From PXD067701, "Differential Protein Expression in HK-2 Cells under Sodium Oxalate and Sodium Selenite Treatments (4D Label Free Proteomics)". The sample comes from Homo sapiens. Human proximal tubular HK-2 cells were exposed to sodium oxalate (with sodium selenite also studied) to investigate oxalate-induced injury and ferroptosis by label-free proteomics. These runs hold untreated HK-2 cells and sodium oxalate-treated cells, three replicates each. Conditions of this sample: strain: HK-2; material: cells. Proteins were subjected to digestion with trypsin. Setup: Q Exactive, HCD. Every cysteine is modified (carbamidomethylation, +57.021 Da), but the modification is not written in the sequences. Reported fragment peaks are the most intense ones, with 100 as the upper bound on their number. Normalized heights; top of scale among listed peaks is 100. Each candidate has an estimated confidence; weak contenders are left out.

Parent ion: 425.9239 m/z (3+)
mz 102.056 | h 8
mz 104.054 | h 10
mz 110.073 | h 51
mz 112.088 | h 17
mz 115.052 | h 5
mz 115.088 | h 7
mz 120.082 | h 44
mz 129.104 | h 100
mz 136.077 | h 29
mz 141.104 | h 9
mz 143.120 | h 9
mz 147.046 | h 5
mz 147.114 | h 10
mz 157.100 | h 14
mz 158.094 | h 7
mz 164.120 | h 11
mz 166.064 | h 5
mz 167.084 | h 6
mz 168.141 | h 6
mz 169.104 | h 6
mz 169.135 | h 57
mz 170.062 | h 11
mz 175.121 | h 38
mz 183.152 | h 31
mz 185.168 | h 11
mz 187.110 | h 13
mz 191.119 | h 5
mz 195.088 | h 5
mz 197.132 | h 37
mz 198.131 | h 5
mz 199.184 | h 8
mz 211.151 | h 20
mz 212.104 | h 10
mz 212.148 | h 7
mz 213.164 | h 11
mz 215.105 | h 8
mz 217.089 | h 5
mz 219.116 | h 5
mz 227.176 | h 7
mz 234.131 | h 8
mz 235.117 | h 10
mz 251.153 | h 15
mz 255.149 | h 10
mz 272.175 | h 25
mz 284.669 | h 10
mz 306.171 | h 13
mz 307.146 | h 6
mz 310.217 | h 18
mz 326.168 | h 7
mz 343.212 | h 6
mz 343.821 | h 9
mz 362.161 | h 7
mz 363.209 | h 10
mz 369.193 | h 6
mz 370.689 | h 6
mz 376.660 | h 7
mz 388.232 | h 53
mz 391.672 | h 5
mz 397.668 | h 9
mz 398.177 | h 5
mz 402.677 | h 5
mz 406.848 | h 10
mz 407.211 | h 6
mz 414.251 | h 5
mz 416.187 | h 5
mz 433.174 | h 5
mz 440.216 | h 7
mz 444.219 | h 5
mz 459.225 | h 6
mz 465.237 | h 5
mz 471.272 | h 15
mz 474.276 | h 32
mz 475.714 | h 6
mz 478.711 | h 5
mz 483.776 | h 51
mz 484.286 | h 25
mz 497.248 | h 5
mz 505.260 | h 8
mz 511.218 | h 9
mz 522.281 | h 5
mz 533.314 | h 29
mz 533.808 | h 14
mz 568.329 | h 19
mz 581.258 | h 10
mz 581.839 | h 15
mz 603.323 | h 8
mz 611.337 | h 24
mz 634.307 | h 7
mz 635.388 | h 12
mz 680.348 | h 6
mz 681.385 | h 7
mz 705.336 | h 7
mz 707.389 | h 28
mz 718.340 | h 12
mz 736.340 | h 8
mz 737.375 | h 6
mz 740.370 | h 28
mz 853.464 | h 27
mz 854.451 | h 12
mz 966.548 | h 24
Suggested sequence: IPVLLEHGLER, 0.99
Modifications: none | Chemical formula: C58H98N16O16 | Theoretical neutral mass: 1274.7347 Da | Cleavages seen: 8 of 10 | Protein's organism: Homo sapiens | Specificity: one end was not made by the enzyme | Order not shown by the fragments: G8-E10
Annotation:
* 102.056 = immonium E
* 110.073 = immonium H
* 112.088 = immonium R-NH3
* 158.094 = y1-NH3
* 175.121 = y1
* 183.152 = a2
* 211.151 = b2
* 306.171 = y5^2
* 310.217 = b3
* 370.689 = y6^2
* 388.232 = y10^3
* 474.276 = y4
* 483.776 = y8^2
* 533.314 = y9^2
* 581.839 = y10^2
* 611.337 = y5
* 740.370 = y6
* 853.464 = y7
* 966.548 = y8